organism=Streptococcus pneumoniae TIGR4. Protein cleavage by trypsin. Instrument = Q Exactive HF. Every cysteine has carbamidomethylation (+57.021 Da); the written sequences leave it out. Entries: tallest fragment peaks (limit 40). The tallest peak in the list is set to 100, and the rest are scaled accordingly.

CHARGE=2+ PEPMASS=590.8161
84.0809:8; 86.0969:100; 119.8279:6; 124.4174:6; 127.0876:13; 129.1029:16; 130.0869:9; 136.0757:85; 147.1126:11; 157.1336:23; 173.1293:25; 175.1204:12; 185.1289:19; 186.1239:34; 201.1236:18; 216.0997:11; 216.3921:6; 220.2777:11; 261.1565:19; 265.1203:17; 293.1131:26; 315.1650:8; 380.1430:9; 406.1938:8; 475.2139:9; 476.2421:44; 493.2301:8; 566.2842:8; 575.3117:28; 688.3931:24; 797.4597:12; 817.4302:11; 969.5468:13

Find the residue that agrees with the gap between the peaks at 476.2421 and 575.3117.
The observed gap, 99.0696, agrees with the residue mass of valine (V), 99.0684.

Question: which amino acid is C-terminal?
Lysine (K).

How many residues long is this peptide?
10 residues long.

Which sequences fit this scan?
LSYELVSQNK 0.99

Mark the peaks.
84.0809 = imm(K-NH3); 86.0969 = imm(L/I); 129.1029 = y1-H2O; 130.0869 = y1-NH3; 136.0757 = imm(Y); 147.1126 = y1; 173.1293 = a2; 201.1236 = b2; 261.1565 = y2; 293.1131 = int(YE); 315.1650 = int(VSQ); 380.1430 = int(SYE); 406.1938 = int(YEL); 475.2139 = b4-H2O; 476.2421 = y4; 493.2301 = b4; 575.3117 = y5; 688.3931 = y6; 817.4302 = y7

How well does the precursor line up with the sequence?
Computed m/z 590.8141, giving +3.5 ppm error.

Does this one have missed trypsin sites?
None.

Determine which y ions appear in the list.
y1, y2, y4, y5, y6 and y7.